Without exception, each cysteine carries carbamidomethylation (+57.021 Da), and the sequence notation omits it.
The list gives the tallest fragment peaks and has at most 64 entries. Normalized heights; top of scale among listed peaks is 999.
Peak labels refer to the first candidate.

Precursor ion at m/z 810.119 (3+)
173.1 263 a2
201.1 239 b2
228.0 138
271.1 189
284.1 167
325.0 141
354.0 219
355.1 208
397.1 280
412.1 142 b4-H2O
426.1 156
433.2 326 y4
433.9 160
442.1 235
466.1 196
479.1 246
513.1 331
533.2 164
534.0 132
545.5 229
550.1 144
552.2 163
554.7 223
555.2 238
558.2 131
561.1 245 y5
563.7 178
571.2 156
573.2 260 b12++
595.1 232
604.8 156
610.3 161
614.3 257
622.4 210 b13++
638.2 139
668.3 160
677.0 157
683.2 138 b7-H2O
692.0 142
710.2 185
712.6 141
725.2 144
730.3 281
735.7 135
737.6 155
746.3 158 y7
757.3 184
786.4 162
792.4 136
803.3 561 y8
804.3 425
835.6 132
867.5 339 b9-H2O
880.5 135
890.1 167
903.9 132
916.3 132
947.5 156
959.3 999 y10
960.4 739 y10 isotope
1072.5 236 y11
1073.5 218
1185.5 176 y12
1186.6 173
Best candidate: TVQTTVAALASTVLLGVGNAQANTK (90%)
Mods: none
Elemental formula: C104H182N30O36
Calculated mass: 2427.3333 Da
Share of listed intensity explained: 36%
Cleavages seen: 9 of 24
From protein: Uncharacterized protein (Tery_4367, Q10WL5)
Protein positions: 16-40
Species: Trichodesmium erythraeum
Precursor neutral mass: 2427.335 Da

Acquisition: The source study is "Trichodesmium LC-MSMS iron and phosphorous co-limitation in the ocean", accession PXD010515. The biological material was derived from Trichodesmium erythraeum IMS101. The sample: strain: IMS101. Enzyme used for proteolysis: trypsin. For these measurements the instrument was Orbitrap Fusion. Expect fragment mass errors of up to 0.5 m/z.